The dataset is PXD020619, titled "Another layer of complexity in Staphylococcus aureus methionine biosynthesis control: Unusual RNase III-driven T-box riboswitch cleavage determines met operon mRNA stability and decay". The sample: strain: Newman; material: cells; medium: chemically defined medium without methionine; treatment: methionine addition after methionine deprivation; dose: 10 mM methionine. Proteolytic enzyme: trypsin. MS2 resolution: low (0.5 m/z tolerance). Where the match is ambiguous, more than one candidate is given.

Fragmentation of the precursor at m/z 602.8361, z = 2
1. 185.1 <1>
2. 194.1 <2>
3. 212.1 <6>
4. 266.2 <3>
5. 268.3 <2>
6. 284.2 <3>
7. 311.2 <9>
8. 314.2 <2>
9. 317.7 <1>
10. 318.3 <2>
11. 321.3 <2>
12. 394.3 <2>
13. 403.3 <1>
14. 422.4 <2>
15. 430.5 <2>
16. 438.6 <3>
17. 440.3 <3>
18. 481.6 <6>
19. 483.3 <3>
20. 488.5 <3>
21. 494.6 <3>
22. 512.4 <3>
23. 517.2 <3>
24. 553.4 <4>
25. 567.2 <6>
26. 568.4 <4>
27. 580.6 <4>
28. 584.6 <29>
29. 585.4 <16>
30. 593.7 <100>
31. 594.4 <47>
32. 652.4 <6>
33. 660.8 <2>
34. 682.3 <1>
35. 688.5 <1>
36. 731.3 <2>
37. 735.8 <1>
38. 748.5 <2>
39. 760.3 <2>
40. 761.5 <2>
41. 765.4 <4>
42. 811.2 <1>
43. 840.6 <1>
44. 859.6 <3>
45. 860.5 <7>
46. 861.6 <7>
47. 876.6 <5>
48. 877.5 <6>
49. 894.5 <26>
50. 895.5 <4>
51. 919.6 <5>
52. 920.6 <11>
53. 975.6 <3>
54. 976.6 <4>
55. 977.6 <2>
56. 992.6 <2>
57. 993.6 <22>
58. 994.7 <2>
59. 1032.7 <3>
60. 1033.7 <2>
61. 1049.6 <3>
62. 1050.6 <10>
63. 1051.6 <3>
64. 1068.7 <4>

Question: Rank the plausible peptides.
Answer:
1. QVR[Label:13C(6)15N(4)]EEIEVGK[Label:13C(6)15N(2)] | 0.99

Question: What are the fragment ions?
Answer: 194.1 (y2-H2O), 212.1 (y2), 311.2 (y3), 394.3 (b3), 422.4 (y4-H2O), 440.3 (y4), 553.4 (y5), 593.7 (prec-H2O++), 652.4 (b5), 748.5 (b6-NH3), 765.4 (b6), 876.6 (b7-H2O), 877.5 (b7-NH3), 894.5 (b7), 895.5 (b7 13C), 975.6 (b8-H2O), 976.6 (b8-NH3), 993.6 (b8), 994.7 (b8 13C), 1032.7 (b9-H2O), 1033.7 (b9-H2O 13C), 1050.6 (b9), 1051.6 (b9 13C)

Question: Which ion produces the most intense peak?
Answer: m/z: 593.7 | Ion: prec-H2O++ | Description: the whole peptide after loss of water

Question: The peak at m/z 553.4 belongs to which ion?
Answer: The m/z 553.4 peak is y5, meaning the last 5 residues (IEVGK), charge 1+.

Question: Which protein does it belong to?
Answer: Adenylosuccinate lyase (purB, Q99SX9), residues 170 to 179.

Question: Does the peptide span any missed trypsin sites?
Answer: None.